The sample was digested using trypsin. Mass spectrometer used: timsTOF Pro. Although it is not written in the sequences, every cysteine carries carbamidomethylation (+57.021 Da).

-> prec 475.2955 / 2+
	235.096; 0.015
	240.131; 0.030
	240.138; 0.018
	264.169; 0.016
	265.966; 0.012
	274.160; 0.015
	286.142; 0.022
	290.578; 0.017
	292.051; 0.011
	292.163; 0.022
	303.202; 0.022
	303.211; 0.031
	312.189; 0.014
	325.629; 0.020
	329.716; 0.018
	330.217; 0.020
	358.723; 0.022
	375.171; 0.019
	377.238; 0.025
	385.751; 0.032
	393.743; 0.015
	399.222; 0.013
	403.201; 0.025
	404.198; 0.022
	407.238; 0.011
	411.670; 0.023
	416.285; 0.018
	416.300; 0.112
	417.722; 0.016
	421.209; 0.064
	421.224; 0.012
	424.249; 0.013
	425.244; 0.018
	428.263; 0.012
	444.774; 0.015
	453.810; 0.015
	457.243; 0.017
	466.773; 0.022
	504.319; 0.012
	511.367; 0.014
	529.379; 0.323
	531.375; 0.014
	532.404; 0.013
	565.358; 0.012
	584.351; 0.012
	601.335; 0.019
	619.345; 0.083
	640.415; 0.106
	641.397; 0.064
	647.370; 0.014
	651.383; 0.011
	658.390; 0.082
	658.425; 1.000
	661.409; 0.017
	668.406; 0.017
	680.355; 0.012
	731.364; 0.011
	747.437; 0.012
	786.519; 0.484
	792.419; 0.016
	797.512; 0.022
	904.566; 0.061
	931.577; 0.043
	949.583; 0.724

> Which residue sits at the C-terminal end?
Arginine (R)

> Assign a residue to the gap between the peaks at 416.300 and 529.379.
The difference is 113.079, which corresponds to leucine or isoleucine (L/I), residue mass 113.084.

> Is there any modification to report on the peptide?
No modification to report.

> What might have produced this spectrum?
YKELLKR
Match confidence: 0.99
Alternatives: n/a

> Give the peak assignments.
303.211 [y2], 416.300 [y3], 529.379 [y4], 658.425 [y5], 329.716 [y5^2], 786.519 [y6], 292.163 [b2], 421.209 [b3], 647.370 [b5], 640.415 [y5-H2O], 641.397 [y5-NH3], 274.160 [b2-H2O], 403.201 [b3-H2O], 264.169 [a2], 466.773 [p-NH3^2], 949.583 [p]

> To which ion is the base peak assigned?
m/z 658.425, ion y5, the last 5 residues (ELLKR), charge 1+.

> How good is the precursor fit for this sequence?
The mass error is +0.8 ppm, as the calculated m/z is 475.2951.

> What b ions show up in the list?
b2, b3 and b5.